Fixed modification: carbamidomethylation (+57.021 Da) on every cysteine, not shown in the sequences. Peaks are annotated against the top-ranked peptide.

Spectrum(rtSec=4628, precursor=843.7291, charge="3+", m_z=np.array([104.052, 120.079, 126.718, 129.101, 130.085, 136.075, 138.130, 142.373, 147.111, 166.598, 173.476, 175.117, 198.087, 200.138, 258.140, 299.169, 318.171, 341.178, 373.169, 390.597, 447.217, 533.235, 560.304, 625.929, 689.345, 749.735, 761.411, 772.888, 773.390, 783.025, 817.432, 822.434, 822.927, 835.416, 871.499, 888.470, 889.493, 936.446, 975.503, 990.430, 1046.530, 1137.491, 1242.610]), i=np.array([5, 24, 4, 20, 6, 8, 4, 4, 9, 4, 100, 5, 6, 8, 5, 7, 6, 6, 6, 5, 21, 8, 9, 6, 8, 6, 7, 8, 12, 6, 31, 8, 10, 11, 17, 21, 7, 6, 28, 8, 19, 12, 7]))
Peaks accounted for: 147.111 y1 | 447.217 y4 | 560.304 y5 | 817.432 y8 | 888.470 y9 | 975.503 y10 | 1046.530 y11 | 533.235 b6 | 990.430 b13 | 1137.491 b14 | 129.101 y1-H2O | 130.085 y1-NH3 | 258.140 y2-H2O | 373.169 y3-NH3 | 104.052 immonium M | 120.079 immonium F
Matches: {"VSSAGMGAGGAGSFMGSAASAGSILGNEK": 0.90}
Theoretical neutral mass: 2528.1635 Da
Explained intensity: 45%
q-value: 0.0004
Neutral mass: 2528.165 Da

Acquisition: Species: Labeo rohita. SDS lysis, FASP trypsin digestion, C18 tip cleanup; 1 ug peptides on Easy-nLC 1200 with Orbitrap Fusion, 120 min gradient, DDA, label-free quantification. Sample details: material: intestine tissue; treatment: vehicle (PBS injection); time: 48 hours post infection. The digest was prepared with trypsin. Acquired on Orbitrap Fusion with HCD.